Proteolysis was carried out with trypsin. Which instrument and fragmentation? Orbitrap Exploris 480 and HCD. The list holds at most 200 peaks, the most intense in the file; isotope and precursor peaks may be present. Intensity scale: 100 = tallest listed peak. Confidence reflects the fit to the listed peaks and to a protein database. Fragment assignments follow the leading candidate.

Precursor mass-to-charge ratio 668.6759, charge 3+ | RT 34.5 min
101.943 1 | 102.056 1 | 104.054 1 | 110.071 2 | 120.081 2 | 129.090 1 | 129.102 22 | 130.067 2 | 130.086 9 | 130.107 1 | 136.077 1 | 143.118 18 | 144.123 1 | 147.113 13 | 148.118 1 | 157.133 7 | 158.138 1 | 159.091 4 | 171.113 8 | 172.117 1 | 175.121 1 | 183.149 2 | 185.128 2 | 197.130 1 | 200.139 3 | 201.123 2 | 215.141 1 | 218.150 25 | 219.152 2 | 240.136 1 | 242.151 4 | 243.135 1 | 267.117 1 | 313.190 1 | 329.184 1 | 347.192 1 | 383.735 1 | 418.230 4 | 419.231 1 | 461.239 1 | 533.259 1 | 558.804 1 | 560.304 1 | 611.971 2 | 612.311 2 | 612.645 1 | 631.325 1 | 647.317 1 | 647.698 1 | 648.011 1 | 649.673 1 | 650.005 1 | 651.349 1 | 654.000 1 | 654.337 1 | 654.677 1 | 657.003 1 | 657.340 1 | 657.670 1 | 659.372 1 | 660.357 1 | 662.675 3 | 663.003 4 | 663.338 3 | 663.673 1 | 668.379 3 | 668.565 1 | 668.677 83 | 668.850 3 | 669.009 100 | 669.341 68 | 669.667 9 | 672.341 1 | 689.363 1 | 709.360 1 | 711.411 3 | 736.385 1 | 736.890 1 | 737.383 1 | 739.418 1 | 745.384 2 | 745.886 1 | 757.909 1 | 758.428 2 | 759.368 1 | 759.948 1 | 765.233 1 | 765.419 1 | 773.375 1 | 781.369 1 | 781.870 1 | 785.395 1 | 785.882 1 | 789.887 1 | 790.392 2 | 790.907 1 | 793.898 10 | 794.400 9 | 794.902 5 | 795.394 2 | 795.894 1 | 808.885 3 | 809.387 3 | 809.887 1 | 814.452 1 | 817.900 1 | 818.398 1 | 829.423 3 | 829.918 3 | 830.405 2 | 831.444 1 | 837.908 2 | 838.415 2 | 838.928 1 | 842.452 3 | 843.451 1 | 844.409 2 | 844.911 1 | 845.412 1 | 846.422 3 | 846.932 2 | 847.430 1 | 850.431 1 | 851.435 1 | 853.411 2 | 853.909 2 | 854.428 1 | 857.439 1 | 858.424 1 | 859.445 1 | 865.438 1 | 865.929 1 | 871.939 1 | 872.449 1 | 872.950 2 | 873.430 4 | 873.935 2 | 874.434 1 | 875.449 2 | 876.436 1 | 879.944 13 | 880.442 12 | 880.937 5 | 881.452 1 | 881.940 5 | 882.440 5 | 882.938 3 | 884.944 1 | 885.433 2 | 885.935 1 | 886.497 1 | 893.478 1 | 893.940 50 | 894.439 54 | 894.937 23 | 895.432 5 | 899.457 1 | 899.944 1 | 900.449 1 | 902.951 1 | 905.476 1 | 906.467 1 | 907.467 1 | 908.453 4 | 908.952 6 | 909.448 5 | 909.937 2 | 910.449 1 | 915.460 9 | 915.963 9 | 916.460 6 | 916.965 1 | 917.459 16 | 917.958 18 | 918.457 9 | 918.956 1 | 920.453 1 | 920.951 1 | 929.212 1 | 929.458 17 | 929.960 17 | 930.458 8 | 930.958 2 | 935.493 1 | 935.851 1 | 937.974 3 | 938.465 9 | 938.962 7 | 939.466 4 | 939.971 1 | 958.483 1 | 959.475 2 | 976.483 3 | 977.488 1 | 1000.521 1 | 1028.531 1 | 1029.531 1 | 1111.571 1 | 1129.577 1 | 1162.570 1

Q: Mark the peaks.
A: 102.056 [immonium E], 104.054 [immonium M], 129.102 [y1-H2O], 130.086 [y1-NH3], 130.107 [y1-H2O 13C], 143.118 [a2], 144.123 [a2 13C], 147.113 [y1], 157.133 [internal LA-CO], 158.138 [internal LA-CO 13C], 159.091 [immonium W], 171.113 [b2], 172.117 [b2 13C], 185.128 [internal LA], 200.139 [y2-H2O], 201.123 [y2-NH3], 218.150 [y2], 219.152 [y2 13C], 242.151 [b3], 313.190 [b4], 329.184 [y3-H2O], 347.192 [y3], 418.230 [y4], 419.231 [y4 13C], 533.259 [y5], 611.971 [y15^3+], 612.311 [y15^3+ 13C], 612.645 [y15^3+ 13C2], 647.317 [y10^2+], 649.673 [y16^3+], 650.005 [y16^3+ 13C], 662.675 [p-H2O^3+], 668.677 [p^3+], 669.009 [p^3+ 13C], 669.341 [p^3+ 13C2], 672.341 [y6-NH3], 689.363 [y6], 711.411 [b7], 736.385 [b12^2+], 736.890 [b12^2+ 13C], 781.369 [y12-NH3^2+], 781.870 [y12-NH3^2+ 13C], 785.395 [b13-NH3^2+], 789.887 [y12^2+], 790.392 [y12^2+ 13C], 793.898 [b13^2+], 794.400 [b13^2+ 13C], 794.902 [b13^2+ 13C2], 829.423 [b14^2+], 829.918 [b14^2+ 13C], 837.908 [y13-NH3^2+], 838.415 [y13-NH3^2+ 13C], 842.452 [b8], 843.451 [b8 13C], 846.422 [y13^2+], 857.439 [y7-H2O], 858.424 [y7-NH3], 872.950 [y14-H2O^2+], 873.430 [y14-NH3^2+], 873.935 [y14-NH3^2+ 13C], 874.434 [y14-NH3^2+ 13C2], 875.449 [y7], 884.944 [b15-H2O^2+], 885.433 [b15-NH3^2+], 885.935 [b15-NH3^2+ 13C], 893.940 [b15^2+], 894.439 [b15^2+ 13C], 894.937 [b15^2+ 13C2], 895.432 [b15^2+ 13C3], 908.453 [y15-H2O^2+], 908.952 [y15-NH3^2+], 909.448 [y15-NH3^2+ 13C], 917.459 [y15^2+], 917.958 [y15^2+ 13C], 918.457 [y15^2+ 13C2], 918.956 [y15^2+ 13C3], 920.453 [b16-H2O^2+], 920.951 [b16-NH3^2+], 929.458 [b16^2+], 929.960 [b16^2+ 13C], 930.458 [b16^2+ 13C2], 930.958 [b16^2+ 13C3], 958.483 [y8-H2O], 959.475 [y8-NH3], 976.483 [y8], 977.488 [y8 13C], 1028.531 [b9], 1029.531 [b9 13C], 1111.571 [b10-H2O], 1129.577 [b10], 1162.570 [y9]

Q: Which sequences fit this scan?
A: GLAALREMWTWRDAEAK (prob. 0.99)